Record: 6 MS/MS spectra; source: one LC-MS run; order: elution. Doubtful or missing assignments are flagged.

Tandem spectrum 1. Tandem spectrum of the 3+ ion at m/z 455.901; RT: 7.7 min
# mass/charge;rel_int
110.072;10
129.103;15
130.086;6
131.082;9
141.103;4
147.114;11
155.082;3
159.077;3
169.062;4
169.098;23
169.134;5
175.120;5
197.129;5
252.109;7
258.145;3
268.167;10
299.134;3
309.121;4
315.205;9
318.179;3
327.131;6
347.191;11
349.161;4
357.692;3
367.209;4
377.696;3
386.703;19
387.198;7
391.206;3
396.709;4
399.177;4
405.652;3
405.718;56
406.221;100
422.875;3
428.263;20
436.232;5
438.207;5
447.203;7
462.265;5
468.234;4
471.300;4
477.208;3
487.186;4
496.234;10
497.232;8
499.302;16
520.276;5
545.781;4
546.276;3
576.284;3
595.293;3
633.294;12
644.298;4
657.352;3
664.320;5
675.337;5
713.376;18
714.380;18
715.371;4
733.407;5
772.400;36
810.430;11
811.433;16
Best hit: unassigned

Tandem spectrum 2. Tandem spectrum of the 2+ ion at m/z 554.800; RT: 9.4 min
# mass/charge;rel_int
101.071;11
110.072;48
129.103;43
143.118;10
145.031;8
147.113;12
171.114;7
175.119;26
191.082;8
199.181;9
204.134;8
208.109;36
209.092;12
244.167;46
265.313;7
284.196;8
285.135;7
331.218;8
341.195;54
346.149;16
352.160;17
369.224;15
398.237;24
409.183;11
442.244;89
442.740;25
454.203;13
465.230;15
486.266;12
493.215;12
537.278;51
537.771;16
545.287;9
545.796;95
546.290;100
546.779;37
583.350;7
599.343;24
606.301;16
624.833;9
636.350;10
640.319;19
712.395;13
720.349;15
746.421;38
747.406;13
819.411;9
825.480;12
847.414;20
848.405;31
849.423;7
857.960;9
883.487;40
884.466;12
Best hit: QPHFINQPK (confidence 0.95)
Cleavages seen: 6 of 8
Fragment ions: 101.07 [a1+], 110.07 [imm H], 129.10 [y1-H2O+], 147.11 [y1+], 208.11 [b2-H2O+], 209.09 [b2-NH3+], 244.17 [y2+], 285.14 [int. HF], 346.15 [b3-NH3+], 442.24 [y7++], 486.27 [y4+], 493.22 [b4-NH3+], 545.80 [precursor-H2O++], 546.29 [precursor-NH3++], 599.34 [y5+], 606.30 [b5-NH3+], 720.35 [b6-NH3+], 746.42 [y6+], 847.41 [b7-H2O+], 848.41 [b7-NH3+], 883.49 [y7+]

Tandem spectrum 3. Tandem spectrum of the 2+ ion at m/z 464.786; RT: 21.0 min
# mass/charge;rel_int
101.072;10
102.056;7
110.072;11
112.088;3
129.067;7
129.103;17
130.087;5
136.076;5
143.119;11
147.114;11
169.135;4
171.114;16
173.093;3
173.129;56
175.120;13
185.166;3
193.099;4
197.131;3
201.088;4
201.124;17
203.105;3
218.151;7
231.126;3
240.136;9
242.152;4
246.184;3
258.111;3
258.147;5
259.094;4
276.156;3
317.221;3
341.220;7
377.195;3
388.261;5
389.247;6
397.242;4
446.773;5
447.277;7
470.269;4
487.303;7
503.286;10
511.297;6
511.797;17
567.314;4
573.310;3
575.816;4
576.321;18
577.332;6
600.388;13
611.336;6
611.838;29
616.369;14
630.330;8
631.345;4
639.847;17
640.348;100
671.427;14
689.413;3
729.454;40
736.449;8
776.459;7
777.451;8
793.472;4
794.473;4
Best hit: none found

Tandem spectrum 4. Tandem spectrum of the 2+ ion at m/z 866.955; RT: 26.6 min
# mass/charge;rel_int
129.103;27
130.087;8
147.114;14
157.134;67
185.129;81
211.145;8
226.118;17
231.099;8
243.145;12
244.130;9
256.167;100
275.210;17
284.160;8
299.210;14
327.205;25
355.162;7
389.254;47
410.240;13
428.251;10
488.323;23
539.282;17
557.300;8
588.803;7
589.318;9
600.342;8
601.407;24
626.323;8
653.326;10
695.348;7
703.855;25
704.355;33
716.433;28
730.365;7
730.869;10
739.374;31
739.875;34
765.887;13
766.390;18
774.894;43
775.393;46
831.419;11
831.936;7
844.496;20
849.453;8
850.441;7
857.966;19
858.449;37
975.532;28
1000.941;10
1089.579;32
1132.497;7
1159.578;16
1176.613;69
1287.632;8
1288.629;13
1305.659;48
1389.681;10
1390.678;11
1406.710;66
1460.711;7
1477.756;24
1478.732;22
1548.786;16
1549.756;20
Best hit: unassigned

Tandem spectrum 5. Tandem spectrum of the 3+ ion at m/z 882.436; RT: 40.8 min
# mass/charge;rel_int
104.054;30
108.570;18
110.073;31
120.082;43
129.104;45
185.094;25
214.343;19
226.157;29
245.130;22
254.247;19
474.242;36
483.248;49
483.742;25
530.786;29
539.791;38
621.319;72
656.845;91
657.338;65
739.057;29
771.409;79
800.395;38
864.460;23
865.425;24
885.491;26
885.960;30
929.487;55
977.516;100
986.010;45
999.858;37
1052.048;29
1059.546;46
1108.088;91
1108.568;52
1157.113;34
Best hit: MDSPPFLSPEEIYLFNRGELYK (confidence 0.60)
Fragment ions: 104.05 [imm M], 120.08 [imm F], 129.10 [y1-H2O+], 771.41 [y19+++], 885.96 [y14++], 929.49 [y15++], 977.52 [y16-NH3++], 986.01 [y16++], 1059.55 [y17++], 1108.09 [y18++]

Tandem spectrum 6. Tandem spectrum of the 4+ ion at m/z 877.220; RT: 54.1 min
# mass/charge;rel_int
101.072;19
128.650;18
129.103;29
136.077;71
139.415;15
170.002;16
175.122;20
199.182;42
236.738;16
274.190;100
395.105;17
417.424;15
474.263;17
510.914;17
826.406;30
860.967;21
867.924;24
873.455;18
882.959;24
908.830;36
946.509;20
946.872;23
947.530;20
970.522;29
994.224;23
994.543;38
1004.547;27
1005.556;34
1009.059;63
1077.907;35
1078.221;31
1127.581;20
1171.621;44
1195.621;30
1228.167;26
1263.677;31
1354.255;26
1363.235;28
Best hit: unknown

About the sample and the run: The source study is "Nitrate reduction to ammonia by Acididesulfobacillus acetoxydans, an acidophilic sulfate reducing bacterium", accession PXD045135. Material from Acididesulfobacillus acetoxydans was analysed. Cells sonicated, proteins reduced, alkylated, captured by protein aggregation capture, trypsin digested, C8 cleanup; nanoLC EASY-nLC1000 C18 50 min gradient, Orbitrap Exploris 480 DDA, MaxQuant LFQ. Conditions of this sample: strain: DSM 29876; material: cells; medium: anoxic basal medium with glycerol and yeast extract; time: mid-exponential phase; treatment: nitrate as electron acceptor (20 mM nitrate). The proteins had been digested by trypsin. Acquisition: HCD on Orbitrap Exploris 480.